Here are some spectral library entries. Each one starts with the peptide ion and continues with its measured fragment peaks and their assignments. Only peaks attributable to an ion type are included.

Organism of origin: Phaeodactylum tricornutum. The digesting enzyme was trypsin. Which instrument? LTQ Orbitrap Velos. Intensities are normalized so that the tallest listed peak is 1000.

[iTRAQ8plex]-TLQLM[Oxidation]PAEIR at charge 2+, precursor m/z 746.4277
    112.09(95) immonium R-NH3
    158.09(237) y(1)-NH3+
    175.12(1000) y(1)+
    271.18(160) y(2)-NH3+
    288.20(875) y(2)+
    298.14(323) internal PAE
    406.26(414) b(1)+
    411.23(111) internal PAEI
    501.33(119) b(2)-H2O+
    519.34(265) b(2)+
    568.31(253) y(5)-NH3+
    585.34(459) y(5)+
    619.41(129) a(3)+
    647.40(532) b(3)+
    668.37(384) y(6)-CH4SO+
    714.43(373) prec-CH4SO++
    760.49(236) b(4)+
    781.46(330) y(7)-CH4SO+
    843.52(155) b(5)-CH4SO+
    909.52(414) y(8)-CH4SO+
    1022.60(538) y(9)-CH4SO+
Confidence in the match: very strong, 99%

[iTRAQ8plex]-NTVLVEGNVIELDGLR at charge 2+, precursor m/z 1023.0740
    112.09(33) immonium R-NH3
    158.09(60) y(1)-NH3+
    171.11(32) internal GL
    175.12(347) y(1)+
    271.14(43) internal GNV
    286.14(39) internal VEG
    301.11(48) internal EGN
    328.20(39) y(3)-NH3+
    345.22(1000) y(3)+
    391.26(40) a(1)+
    400.18(69) internal VEGN
    419.25(386) b(1)+
    443.23(40) y(4)-NH3+
    460.25(56) y(4)+
    492.31(83) a(2)+
    502.29(94) b(2)-H2O+
    520.30(214) b(2)+
    573.33(104) y(5)+
    591.37(89) a(3)+
    601.36(47) b(3)-H2O+
    602.34(31) b(3)-NH3+
    619.37(209) b(3)+
    732.45(186) b(4)+
    815.46(59) y(7)+
    831.52(57) b(5)+
    914.53(38) y(8)+
    1085.59(151) y(10)+
    1131.63(54) b(8)+
    1214.64(128) y(11)+
    1313.70(106) y(12)+
    1426.79(133) y(13)+
    1525.86(68) y(14)+
    1740.95(145) b(14)-NH3+
Confidence in the match: very strong, 99%

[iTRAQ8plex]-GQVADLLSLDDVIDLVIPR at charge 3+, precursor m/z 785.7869
    173.13(98) internal LS-CO
    175.12(141) y(1)+
    201.12(176) internal LS
    229.12(84) internal DL
    255.15(86) y(2)-NH3+
    272.17(556) y(2)+
    316.15(77) internal SLD
    328.19(57) internal DVI
    342.20(56) internal DLL
    344.14(92) internal LDD
    385.26(422) y(3)+
    431.18(256) internal SLDD
    484.33(150) y(4)+
    490.29(203) b(2)+
    561.37(71) a(3)+
    589.36(187) b(3)+
    597.41(368) y(5)+
    660.39(119) b(4)+
    712.43(432) y(6)+
    775.42(1000) b(5)+
    825.52(514) y(7)+
    888.51(744) b(6)+
    924.59(145) y(8)+
    1001.59(436) b(7)+
    1039.62(178) y(9)+
    1070.61(257) b(8)-H2O+
    1088.62(114) b(8)+
    1154.64(446) y(10)+
    1267.73(130) y(11)+
    1354.76(195) y(12)+
    1431.77(136) b(11)+
Confidence in the match: very strong, 99%

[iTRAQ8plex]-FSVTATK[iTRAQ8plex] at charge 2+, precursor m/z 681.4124
    305.21(517) whole tag
    424.28(354) a(1)+
    451.31(691) y(1)+
    452.28(1000) b(1)+
    511.32(262) a(2)+
    521.30(459) b(2)-H2O+
    539.31(759) b(2)+
    552.36(458) y(2)+
    610.38(248) a(3)+
    620.37(269) b(3)-H2O+
    623.40(303) y(3)+
    638.38(298) b(3)+
    721.41(212) b(4)-H2O+
    724.45(339) y(4)+
    739.43(281) b(4)+
    810.47(132) b(5)+
    823.52(138) y(5)+
    910.55(265) y(6)+
    911.50(146) b(6)+
Confidence in the match: very strong, 99%

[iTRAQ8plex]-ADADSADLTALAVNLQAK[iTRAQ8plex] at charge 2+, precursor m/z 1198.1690
    185.13(50) internal AL
    200.14(51) internal NL-CO
    214.12(63) internal VN
    228.13(45) internal NL
    285.15(67) internal AVN
    305.21(183) whole tag
    348.25(78) a(1)+
    376.25(560) b(1)+
    451.31(406) y(1)+
    491.27(1000) b(2)+
    522.35(324) y(2)+
    562.31(189) b(3)+
    633.39(76) y(3)-NH3+
    650.41(136) y(3)+
    677.34(523) b(4)+
    736.38(46) a(5)+
    746.36(75) b(5)-H2O+
    764.37(181) b(5)+
    817.40(92) b(6)-H2O+
    835.40(177) b(6)+
    877.54(156) y(5)+
    950.43(926) b(7)+
    976.60(96) y(6)+
    1063.52(232) b(8)+
    1146.55(185) b(9)-H2O+
    1164.57(203) b(9)+
    1217.59(148) b(10)-H2O+
    1231.76(43) y(9)+
    1235.60(332) b(10)+
    1348.69(232) b(11)+
    1419.72(162) b(12)+
Confidence in the match: very strong, 99%